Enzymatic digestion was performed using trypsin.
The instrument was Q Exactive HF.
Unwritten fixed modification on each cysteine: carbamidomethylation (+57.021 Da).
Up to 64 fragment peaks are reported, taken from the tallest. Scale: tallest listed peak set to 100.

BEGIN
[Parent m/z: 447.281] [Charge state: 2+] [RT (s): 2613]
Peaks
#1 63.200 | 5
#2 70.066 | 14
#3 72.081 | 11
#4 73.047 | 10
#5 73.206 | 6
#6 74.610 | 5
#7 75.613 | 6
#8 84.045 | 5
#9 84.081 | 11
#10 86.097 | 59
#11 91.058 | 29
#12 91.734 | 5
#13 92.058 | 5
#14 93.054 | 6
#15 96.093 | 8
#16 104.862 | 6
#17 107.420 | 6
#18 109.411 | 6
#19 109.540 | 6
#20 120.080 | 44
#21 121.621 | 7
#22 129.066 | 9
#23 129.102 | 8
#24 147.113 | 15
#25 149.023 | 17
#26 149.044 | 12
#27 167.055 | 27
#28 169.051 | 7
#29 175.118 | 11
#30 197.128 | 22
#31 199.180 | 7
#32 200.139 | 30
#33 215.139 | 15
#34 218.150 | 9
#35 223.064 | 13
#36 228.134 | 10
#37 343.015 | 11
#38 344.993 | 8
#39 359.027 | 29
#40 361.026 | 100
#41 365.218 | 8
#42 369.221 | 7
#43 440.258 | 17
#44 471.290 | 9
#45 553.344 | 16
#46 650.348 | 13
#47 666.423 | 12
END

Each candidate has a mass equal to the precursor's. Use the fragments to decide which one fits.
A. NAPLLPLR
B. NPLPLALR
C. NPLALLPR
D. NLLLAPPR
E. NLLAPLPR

(D)

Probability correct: 99%
Identified fragments:
70.066: imm. P
86.097: imm. L/I
175.118: y1+
200.139: a2+
228.134: b2+
369.221: y3+
440.258: y4+
553.344: y5+
666.423: y6+